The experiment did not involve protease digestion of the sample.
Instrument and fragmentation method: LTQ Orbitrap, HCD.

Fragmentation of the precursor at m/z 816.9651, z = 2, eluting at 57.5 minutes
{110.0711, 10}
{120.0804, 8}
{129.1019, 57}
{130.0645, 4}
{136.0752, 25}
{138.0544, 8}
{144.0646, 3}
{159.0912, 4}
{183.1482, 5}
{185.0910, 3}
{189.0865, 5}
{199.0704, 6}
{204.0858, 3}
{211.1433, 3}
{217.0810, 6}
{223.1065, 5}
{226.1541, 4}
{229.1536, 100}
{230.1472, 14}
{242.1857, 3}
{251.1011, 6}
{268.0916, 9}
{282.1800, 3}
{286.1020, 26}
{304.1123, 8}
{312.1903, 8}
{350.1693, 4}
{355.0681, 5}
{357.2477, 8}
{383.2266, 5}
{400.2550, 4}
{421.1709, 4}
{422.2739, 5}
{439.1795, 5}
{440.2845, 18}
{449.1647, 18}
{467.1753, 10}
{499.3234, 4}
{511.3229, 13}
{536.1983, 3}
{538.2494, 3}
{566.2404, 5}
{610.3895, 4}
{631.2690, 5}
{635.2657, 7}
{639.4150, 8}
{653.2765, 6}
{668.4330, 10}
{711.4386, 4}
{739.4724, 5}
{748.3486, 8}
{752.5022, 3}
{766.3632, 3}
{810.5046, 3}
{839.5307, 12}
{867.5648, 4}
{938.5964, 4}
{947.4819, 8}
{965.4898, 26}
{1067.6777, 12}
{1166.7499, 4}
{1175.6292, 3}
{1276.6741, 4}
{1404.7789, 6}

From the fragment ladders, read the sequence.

Precursor m/z = 816.9651, charge = 2+, neutral mass = 1631.916 Da.

y ladder, starting at 19.018 for water plus a proton, read from the C-terminus:
y2 229.1536: +210.1358 = tentatively L/I + P, order unknown
y3 357.2477: +128.0941 = K
y? 668.4330: +311.1853 = a stretch of undetermined residues
y? 739.4724: +71.0394 = A
y? 867.5648: +128.0924 = K
y? 1067.6777: +200.1129 = tentatively L/I + S, or T + V, order unknown
y? 1166.7499: +99.0722 = V
How far from the last y ion to MH+? 466.17 = a stretch of undetermined residues

With a proton (1.007) as the starting point, the b ladder from the N-terminus reads:
b2 217.0810: +216.0737 = tentatively C + L/I, or D + T, or E + S, order unknown
b3 304.1123: +87.0313 = S
b4 467.1753: +163.0630 = Y
b5 566.2404: +99.0651 = V
b6 653.2765: +87.0361 = S
b7 766.3632: +113.0867 = L/I
b9 965.4898: +199.1266 = tentatively A + K, order unknown
b11 1175.6292: +210.1394 = tentatively L/I + P, order unknown
b12 1276.6741: +101.0449 = T
b13 1404.7789: +128.1048 = K
Step from the final b ion to the whole peptide (MH+ - H2O): 210.13 = tentatively L/I + P, order unknown

Together the steps give [gap 216.0737]SYVSLKA[gap 210.1394]TK[gap 210.1358], with each open stretch written as its mass. Any L could be I.

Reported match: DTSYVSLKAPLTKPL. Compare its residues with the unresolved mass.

Gap 216.0737 -> DT (216.075)
Gap 210.1394 -> PL (210.137)
Gap 210.1358 -> PL (210.137)
The peptide's calculated mass is 1631.913 Da.

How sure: firm
Peak labels: y2 (229.1536), y3 (357.2477), y6 (668.4330), y7 (739.4724), y8 (867.5648), y10 (1067.6777), y11 (1166.7499), b2 (217.0810), b3 (304.1123), b4 (467.1753), b5 (566.2404), b6 (653.2765), b7 (766.3632), b9 (965.4898), b11 (1175.6292), b12 (1276.6741), b13 (1404.7789), y2-H2O (211.1433), y4-H2O (440.2845), b2-H2O (199.0704), b3-H2O (286.1020), b4-H2O (449.1647), b6-H2O (635.2657), b7-H2O (748.3486), b9-H2O (947.4819), a2 (189.0865), a4 (439.1795), a5 (538.2494), int SY-CO (223.1065), int KP (226.1541), int TK (230.1472), int LK (242.1857), int SY (251.1011), int APL (282.1800), int PLT (312.1903), int SYV (350.1693), int APLT (383.2266), int SLKA (400.2550), immonium Y (136.0752)